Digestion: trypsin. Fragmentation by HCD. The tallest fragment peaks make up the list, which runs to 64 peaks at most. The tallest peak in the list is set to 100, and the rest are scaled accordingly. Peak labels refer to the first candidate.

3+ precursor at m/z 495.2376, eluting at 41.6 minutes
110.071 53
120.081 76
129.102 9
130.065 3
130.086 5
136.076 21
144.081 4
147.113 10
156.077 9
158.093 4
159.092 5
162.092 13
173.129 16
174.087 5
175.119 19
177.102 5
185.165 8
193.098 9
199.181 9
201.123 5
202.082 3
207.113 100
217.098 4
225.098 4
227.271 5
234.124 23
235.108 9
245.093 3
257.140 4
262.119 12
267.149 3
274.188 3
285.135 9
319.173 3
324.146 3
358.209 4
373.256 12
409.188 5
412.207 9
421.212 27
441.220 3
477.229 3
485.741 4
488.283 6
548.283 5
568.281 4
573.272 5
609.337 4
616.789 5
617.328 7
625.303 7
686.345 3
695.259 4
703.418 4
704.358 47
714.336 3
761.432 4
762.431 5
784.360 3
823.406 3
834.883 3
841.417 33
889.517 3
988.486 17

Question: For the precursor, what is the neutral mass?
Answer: In daltons, 1482.691, from (m/z − 1.00728) × 3.

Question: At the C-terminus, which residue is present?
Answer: R, arginine.

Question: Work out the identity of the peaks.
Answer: 207.11 -> a2; 120.08 -> imm(F); 110.07 -> imm(H); 704.36 -> y6; 841.42 -> y7; 421.21 -> y7 2+; 234.12 -> internal-FN-CO; 175.12 -> y1; 988.49 -> y8; 262.12 -> internal-FN; 373.26 -> y3; 412.21 -> y7-H2O 2+; 285.14 -> internal-FH; 235.11 -> b2; 617.33 -> y5; 625.30 -> y10 2+; 488.28 -> y4; 409.19 -> internal-FNF; 616.79 -> y10-NH3 2+; 158.09 -> y1-NH3; 257.14 -> internal-FH-CO; 485.74 -> y8-H2O 2+; 225.10 -> internal-HS; 568.28 -> y9 2+; 217.10 -> b2-H2O; 274.19 -> y2; 686.35 -> y6-H2O; 823.41 -> y7-H2O

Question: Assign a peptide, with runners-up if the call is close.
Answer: SFNFFHSEDVVR
How sure: 99%
Runners-up: nothing close

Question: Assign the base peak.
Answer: The signal at m/z 207.113 is annotated a2: the first 2 residues (SF), charge 1+, minus CO.

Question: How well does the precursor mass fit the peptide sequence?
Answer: m/z calculated: 495.2370. Resulting error: +1.2 ppm.

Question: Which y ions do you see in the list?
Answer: y1, y2, y3, y4, y5, y6, y7, y8, y9 and y10.